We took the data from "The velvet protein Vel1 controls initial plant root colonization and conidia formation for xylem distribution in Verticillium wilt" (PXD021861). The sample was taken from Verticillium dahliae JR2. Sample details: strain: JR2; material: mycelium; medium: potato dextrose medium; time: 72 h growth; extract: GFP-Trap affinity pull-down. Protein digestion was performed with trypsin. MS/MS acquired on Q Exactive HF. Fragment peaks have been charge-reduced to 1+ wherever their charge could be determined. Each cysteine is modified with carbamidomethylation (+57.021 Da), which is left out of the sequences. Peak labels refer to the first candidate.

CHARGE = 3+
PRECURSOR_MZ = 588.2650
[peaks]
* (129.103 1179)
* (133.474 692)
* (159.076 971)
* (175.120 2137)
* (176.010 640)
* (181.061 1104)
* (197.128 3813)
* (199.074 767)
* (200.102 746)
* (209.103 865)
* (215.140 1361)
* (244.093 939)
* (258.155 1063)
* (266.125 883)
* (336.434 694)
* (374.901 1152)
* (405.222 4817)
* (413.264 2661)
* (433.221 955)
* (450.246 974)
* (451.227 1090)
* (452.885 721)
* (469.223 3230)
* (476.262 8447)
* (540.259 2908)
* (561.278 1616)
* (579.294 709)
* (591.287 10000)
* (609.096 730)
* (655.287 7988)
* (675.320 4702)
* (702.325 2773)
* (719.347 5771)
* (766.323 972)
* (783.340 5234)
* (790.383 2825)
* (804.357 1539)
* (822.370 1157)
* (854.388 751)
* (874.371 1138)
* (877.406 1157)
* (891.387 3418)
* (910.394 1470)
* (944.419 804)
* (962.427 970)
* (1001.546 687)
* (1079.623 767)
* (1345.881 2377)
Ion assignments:
  175.120 y1 +R
  469.223 y3 +FM[Oxidation]
  540.259 y4 +A
  655.287 y5 +D
  783.340 y6 +Q
  854.388 y7 +A
  451.227 b4
  579.294 b5 +Q
  822.370 b7 +NE
  258.155 y2-CH4SO
  405.222 y3-CH4SO
  476.262 y4-CH4SO
  591.287 y5-CH4SO
  719.347 y6-CH4SO
  766.323 y6-NH3
  790.383 y7-CH4SO
  433.221 b4-H2O
  561.278 b5-H2O
  675.320 b6-H2O
  804.357 b7-H2O
  891.387 b8-H2O
  962.427 b9-H2O
  215.140 a2
  450.246 internal-LAHQ
Best match: ELAHQNESAQDAFM[Oxidation]R
Reliability: 99%
Other candidates: nothing close
Theoretical neutral mass: 1761.7740 Da | Error: -0.5 ppm | Share of listed intensity explained: 72% | Bonds covered: 9 of 14 | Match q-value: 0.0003 | Source protein: HIG1 domain-containing protein (BJF96_g664, A0A2J8D957) | Precursor neutral mass: 1761.773 Da | Order not shown by the fragments: E1-H4, N6-E7, F13-M14